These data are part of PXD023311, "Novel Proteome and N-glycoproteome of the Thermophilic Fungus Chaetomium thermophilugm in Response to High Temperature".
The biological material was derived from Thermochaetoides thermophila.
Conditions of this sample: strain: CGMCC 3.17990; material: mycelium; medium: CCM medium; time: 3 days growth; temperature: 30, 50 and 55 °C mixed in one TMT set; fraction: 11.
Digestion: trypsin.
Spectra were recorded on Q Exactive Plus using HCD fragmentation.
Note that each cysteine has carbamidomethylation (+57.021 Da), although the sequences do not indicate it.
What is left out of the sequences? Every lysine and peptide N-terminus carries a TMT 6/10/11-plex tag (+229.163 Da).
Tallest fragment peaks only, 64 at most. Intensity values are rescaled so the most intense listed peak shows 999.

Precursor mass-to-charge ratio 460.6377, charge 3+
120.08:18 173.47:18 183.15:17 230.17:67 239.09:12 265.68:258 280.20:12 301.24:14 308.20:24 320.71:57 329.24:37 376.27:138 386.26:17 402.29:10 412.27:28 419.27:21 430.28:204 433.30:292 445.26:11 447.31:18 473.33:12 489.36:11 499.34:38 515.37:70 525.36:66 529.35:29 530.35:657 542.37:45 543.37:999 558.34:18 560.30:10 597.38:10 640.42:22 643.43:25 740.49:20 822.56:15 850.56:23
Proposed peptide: VTIPPLPGK 99%
Formula: C60[13C]8H116N12[15N]2O15 | Theoretical neutral mass: 1378.8954 Da | Error: -3.0 ppm | Share of listed intensity explained: 89% | Stretches of unproven order: none
Interpreted peaks: cleaved tag (230.17); y(3)^2 (265.68); a(1) (301.24); int(IPP) (308.20); b(1) (329.24); y(1) (376.27); a(2) (402.29); b(2)-H2O (412.27); y(6)^2 (419.27); b(2) (430.28); y(2) (433.30); a(3) (515.37); b(3)-H2O (525.36); y(3) (530.35); b(3) (543.37); b(4) (640.42); y(4) (643.43); y(5) (740.49); a(6) (822.56); b(6) (850.56)